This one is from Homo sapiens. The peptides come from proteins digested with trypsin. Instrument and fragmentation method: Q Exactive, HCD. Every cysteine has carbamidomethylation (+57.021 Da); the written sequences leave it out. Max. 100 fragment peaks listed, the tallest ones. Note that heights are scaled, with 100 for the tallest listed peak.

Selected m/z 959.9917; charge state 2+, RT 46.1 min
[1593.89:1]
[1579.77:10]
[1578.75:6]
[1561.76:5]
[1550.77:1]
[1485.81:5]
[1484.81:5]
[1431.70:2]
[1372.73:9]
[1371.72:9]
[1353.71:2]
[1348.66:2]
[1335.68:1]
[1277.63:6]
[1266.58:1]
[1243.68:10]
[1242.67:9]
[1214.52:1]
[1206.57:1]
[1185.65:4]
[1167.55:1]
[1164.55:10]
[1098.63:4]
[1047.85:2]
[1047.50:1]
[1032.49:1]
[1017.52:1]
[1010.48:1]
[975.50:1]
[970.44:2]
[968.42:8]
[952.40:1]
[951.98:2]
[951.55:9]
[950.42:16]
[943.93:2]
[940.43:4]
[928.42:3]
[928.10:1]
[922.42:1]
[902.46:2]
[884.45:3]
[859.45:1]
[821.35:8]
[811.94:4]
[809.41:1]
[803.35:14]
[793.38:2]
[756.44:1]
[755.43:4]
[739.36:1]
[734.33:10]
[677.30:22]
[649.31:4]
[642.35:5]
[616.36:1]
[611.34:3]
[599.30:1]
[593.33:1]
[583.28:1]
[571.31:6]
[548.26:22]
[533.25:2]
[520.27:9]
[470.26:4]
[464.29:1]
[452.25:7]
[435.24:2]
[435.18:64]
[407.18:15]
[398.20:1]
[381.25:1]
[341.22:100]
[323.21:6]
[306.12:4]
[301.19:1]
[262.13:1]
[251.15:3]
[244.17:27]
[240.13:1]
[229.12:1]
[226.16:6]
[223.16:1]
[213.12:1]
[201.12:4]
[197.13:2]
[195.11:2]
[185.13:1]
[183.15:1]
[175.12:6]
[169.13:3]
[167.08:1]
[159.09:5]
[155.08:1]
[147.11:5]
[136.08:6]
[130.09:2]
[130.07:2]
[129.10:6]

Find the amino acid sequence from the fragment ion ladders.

A neutral mass of 1917.969 Da follows from the precursor at m/z 959.9917 with charge 2+.

y series | from C-terminus | start H2O + H+ (19.018):
y1 147.11: +128.09 = K
y2 244.17: +97.06 = P
y3 341.22: +97.05 = P
y4 470.26: +129.04 = E
y5 571.31: +101.05 = T
y6 642.35: +71.04 = A
y7 755.43: +113.08 = L/I
y9 951.55: +196.12 = a gap, perhaps P + V
y10 1098.63: +147.08 = F
y11 1185.65: +87.02 = S
y12 1242.67: +57.02 = G
y13 1371.72: +129.05 = E
y14 1484.81: +113.09 = L/I
Spacing between the final y ion and MH+: 434.17 = an unread stretch

b-ion ladder, read starting at the N-terminus, from a single proton (1.007):
b(n) 435.18: +434.17 = an unread stretch
b(n) 548.26: +113.08 = L/I
b(n) 677.30: +129.04 = E
b(n) 734.33: +57.03 = G
b(n) 821.35: +87.02 = S
b(n) 968.42: +147.07 = F
b(n) 1164.55: +196.13 = a gap, perhaps P + V
b(n) 1277.63: +113.08 = L/I
b(n) 1348.66: +71.03 = A
b(n) 1578.75: +230.09 = a gap, perhaps E + T, or M + V
The gap from the last b ion to the whole peptide (MH+, less water) is 322.22, which corresponds to an unread stretch

Sequence with mass gaps: {434.17}LEGSF{196.13}LATEPPK. Any L could be I.

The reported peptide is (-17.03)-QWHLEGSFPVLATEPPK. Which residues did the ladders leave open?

The gap of 434.17 is (-17.03)-QWH, calculated 434.170.
The gap of 196.13 is PV, calculated 196.121.
Total: 1917.962 Da calculated, 1917.969 Da from the precursor.

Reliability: very high, 99%
Annotated peaks:
147.11 → y1
244.17 → y2
341.22 → y3
470.26 → y4
571.31 → y5
642.35 → y6
755.43 → y7
951.55 → y9
1098.63 → y10
1185.65 → y11
593.33 → y11^2
1242.67 → y12
1371.72 → y13
1484.81 → y14
435.18 → b3
548.26 → b4
677.30 → b5
734.33 → b6
821.35 → b7
968.42 → b8
533.25 → b9^2
1164.55 → b10
1277.63 → b11
1348.66 → b12
1578.75 → b14
129.10 → y1-H2O
130.09 → y1-NH3
226.16 → y2-H2O
323.21 → y3-H2O
452.25 → y4-H2O
1353.71 → y13-H2O
803.35 → b7-H2O
950.42 → b8-H2O
1431.70 → b13-H2O
1561.76 → b14-NH3
407.18 → a3
520.27 → a4
649.31 → a5
940.43 → a8
1550.77 → a14
169.13 → PV-CO internal
185.13 → LA internal
195.11 → PP internal
197.13 → PV internal
223.16 → HL-CO internal
251.15 → HL internal
381.25 → PVLA internal
611.34 → PVLATE internal
159.09 → imm(W)
1243.68 → y12+i
1485.81 → y14+i